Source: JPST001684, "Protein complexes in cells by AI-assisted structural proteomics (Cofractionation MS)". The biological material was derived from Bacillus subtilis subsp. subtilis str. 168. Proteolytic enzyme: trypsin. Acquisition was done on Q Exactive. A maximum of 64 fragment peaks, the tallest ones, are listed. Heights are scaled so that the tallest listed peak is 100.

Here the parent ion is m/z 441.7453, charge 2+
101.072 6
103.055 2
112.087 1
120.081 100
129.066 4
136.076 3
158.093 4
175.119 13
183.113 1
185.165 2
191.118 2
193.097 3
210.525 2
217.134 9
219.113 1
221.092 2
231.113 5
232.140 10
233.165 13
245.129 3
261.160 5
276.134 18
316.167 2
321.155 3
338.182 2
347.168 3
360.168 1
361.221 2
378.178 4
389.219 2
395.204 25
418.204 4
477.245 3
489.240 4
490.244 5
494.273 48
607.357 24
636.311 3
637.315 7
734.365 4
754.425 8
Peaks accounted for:
ion	m/z
y1	175.119
y2	338.182
y3	395.204
y4	494.273
y5	607.357
y6	754.425
b2	129.066
b3	276.134
b4	389.219
y1-NH3	158.093
y2-NH3	321.155
y3-NH3	378.178
y4-NH3	477.245
a2	101.072
a4	361.221
internal AF-CO	191.118
internal GY-CO	193.097
internal AF	219.113
internal GY	221.092
internal FL-CO	233.165
internal FL	261.160
imm(R-NH3)	112.087
imm(F)	120.081
imm(Y)	136.076
Putative peptide: GAFLVGYR
ID confidence: secure, 99%
Runners-up: -
Chemical formula: C42H63N11O10 | Calculated monoisotopic mass: 881.4759 Da | Matched intensity: 81% | Bond coverage: 6 of 7 | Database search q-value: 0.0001 | Protein's organism: Bacillus subtilis | Measured neutral mass: 881.476 Da | Residues the ladder does not order: G1-A2